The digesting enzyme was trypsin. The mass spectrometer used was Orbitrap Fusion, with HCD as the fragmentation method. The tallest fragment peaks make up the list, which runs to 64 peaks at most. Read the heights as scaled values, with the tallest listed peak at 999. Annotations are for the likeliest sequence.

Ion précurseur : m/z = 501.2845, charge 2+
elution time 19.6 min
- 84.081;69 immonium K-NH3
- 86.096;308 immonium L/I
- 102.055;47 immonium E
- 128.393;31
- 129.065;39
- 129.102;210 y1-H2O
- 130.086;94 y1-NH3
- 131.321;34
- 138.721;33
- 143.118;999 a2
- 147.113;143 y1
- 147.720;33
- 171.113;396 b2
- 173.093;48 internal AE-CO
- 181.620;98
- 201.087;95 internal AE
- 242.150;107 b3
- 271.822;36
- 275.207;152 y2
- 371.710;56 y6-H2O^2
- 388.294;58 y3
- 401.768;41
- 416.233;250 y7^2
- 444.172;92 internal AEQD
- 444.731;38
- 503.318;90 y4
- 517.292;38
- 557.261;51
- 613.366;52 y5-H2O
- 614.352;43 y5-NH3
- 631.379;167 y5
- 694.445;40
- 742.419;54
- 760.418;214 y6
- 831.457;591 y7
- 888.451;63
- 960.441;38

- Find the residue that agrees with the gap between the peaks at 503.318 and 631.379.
  A gap of 128.061 fits glutamine (Q), residue mass 128.059.

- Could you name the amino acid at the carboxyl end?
  K = lysine.

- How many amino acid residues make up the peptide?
  9 residues in total.

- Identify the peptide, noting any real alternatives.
  1. GLAEQDLKK 0.99